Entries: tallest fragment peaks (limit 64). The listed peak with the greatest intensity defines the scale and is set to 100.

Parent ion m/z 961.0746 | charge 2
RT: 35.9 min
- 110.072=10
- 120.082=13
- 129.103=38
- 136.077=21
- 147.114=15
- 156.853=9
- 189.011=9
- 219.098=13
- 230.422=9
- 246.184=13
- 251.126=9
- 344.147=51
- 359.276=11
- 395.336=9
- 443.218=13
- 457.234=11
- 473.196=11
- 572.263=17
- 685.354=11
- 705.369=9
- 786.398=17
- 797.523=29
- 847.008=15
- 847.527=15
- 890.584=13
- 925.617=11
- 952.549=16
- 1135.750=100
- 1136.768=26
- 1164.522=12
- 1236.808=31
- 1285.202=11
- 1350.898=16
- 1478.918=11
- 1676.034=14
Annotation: 129.103 y(1)-H2O, 147.114 y(1), 246.184 y(2), 344.147 b(3), 443.218 b(4), 457.234 internal DVEL, 473.196 internal EDVE, 572.263 b(5), 685.354 b(6), 786.398 b(7), 797.523 y(7), 847.008 y(15)^2+, 925.617 y(8), 1135.750 y(10), 1236.808 y(11), 1478.918 y(13)
Proposed peptides:
* VEDVELTPLKPLEVLVK | almost certain
Theoretical neutral mass: 1920.1183 Da | Precursor error: +8.5 ppm | Bond coverage: 10 of 16

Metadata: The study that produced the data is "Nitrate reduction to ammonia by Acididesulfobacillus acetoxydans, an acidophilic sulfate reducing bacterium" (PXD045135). Sample from Acididesulfobacillus acetoxydans. Conditions of this sample: strain: DSM 29876; material: cells; medium: anoxic basal medium with glycerol and yeast extract; time: mid-exponential phase; treatment: nitrate as electron acceptor (20 mM nitrate). Proteolysis: trypsin. Instrument = Orbitrap Exploris 480; fragmentation = HCD.